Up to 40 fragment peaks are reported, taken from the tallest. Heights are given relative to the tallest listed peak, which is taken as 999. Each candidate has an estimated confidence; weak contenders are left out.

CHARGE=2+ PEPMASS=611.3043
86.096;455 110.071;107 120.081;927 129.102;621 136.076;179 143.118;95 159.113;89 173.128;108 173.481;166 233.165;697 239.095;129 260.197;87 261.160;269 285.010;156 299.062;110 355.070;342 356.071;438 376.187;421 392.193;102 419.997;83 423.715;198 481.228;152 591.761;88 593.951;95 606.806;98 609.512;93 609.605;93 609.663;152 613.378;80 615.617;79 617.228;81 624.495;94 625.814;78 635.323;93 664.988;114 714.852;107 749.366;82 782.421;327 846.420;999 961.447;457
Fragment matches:
260.20,y(2)
635.32,y(5)
749.37,y(7)
846.42,y(8)
423.72,y(8)^2+
961.45,y(9)
481.23,y(9)^2+
261.16,b(2)
376.19,b(3)
782.42,y(8)-CH4SO
233.17,a(2)
86.10,imm. L/I
120.08,imm. F
Interpretation: FLDPGGPMM(+15.99)KL
Estimated probability: 60%
Also possible: FLDPGGPM(+15.99)MKL - 40%
The peaks do not settle the modification site.
From protein: Sphingomyelin phosphodiesterase 4 (SMPD4, Q9NXE4) | Position in protein: 125-135 | Protein's organism: Homo sapiens | Observed mass: 1220.594 Da

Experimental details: Species of origin: Homo sapiens. The study characterises the HLA class I immunopeptidome of an Ewing sarcoma cell line expressing HLA-A*02:01 to find presented epitopes of the tumour-associated antigen LOXHD1. Cells were analysed before and after interferon gamma exposure, and the eluted peptides were fractionated into pools before LC-MS. Sample conditions: run type: fraction series; strain: SK-N-MC expressing HLA-A*02:01; material: cells; health: Ewing sarcoma; treatment: interferon gamma; dose: 100 IU/mL; time: 24 h; extract: HLA class I peptides (bb7.2 immunoprecipitation); fraction: 8. These peptides were analyzed without prior protease digestion. Run on Orbitrap Fusion, fragmented with HCD.